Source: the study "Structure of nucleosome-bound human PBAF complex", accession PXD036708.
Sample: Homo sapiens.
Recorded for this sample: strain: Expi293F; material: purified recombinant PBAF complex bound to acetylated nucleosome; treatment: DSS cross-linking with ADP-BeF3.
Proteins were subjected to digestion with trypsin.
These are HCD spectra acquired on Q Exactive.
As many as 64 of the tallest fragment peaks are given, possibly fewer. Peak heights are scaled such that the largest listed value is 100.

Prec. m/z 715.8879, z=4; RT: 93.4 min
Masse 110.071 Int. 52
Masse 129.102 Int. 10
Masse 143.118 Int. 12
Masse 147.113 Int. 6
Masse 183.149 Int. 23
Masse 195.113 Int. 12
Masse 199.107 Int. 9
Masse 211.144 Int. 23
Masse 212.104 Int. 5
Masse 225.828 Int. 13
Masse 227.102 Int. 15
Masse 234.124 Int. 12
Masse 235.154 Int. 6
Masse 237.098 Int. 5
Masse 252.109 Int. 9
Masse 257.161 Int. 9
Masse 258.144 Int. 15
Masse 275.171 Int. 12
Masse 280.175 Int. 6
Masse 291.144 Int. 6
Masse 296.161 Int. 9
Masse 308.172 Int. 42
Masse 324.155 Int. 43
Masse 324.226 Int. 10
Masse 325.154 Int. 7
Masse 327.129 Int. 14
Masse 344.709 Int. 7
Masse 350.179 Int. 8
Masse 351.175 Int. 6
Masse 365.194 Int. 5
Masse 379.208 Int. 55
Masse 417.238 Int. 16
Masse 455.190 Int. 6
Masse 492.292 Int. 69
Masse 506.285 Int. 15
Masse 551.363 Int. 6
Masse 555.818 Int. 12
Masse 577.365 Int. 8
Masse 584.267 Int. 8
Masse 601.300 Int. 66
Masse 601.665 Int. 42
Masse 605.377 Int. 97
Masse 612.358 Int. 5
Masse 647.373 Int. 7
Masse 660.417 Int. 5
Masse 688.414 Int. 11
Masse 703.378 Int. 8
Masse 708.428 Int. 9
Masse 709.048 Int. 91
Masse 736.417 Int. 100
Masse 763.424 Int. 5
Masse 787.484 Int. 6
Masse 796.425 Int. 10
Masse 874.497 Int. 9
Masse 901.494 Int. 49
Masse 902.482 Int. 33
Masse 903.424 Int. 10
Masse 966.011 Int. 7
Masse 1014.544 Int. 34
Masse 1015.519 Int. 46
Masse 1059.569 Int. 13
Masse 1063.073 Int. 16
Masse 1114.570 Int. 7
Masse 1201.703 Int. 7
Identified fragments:
- 147.113: y1
- 275.171: y2
- 601.300: y5
- 1114.570: y10
- 796.425: y14++
- 901.494: y16++
- 966.011: y17++
- 1014.544: y18++
- 1063.073: y19++
- 709.048: y19+++
- 308.172: b2
- 379.208: b3
- 492.292: b4
- 605.377: b5
- 736.417: b6
- 417.238: b7++
- 1059.569: b9
- 129.102: y1-H2O
- 257.161: y2-H2O
- 258.144: y2-NH3
- 584.267: y5-NH3
- 143.118: a1
- 280.175: a2
- 183.149: PI-CO internal
- 195.113: PP internal
- 199.107: PE-CO internal
- 211.144: PI internal
- 212.104: PN internal
- 227.102: PE internal
- 252.109: NH internal
- 324.155: PPE internal
- 324.226: PII internal
- 327.129: DPN internal
- 351.175: NHV internal
- 365.194: INH internal
- 455.190: PNDQ internal
- 647.373: PPEPII internal
- 688.414: PIIINH internal
- 110.071: immonium H
Sequences that fit:
- [+57.0215]-LHALLMPPEPIIINHVISVDPNDQK [45%]
- LH[+57.0215]ALLMPPEPIIINHVISVDPNDQK [30%]
Too few site-determining ions to place the modification firmly.
Measured neutral mass: 2859.522 Da